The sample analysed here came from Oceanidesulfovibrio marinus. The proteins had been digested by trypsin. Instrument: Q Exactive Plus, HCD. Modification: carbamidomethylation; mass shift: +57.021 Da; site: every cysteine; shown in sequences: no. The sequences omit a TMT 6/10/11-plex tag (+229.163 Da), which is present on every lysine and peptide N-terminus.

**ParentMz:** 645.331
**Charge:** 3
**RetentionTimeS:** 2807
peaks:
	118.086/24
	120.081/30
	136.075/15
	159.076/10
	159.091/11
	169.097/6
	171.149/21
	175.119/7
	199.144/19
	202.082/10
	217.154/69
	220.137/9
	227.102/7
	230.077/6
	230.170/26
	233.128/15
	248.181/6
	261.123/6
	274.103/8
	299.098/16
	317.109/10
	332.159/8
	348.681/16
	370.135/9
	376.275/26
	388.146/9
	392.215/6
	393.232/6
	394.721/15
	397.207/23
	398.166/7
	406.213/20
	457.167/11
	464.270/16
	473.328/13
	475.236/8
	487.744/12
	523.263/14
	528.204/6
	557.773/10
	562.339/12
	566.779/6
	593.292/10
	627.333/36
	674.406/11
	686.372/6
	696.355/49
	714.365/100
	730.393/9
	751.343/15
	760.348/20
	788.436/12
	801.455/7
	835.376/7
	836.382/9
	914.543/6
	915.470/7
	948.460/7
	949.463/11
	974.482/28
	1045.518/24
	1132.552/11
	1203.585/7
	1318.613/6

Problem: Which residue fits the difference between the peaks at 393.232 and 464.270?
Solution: Observed 71.038, residue mass 71.037, matched to alanine (A).

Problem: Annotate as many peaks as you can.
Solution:
118.086	y1 +V
217.154	y2 +V
393.232	b1 +Y
464.270	b2 +A
627.333	b3 +Y
714.365	b4 +S
974.482	b6 +PY
1045.518	b7 +A
1132.552	b8 +S
1203.585	b9 +A
1318.613	b10 +D
199.144	y2-H2O
696.355	b4-H2O
686.372	a4
274.103	internal SAD
299.098	internal DNS-H2O
317.109	internal DNS
332.159	internal PYA
388.146	internal SADN
136.075	Y immonium
230.170	cleaved tag

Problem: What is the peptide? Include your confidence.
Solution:
- YAYSPYASADNSVVVV: confident

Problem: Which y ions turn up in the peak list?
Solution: y1 and y2.

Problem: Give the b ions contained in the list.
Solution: b1, b2, b3, b4, b6, b7, b8, b9 and b10.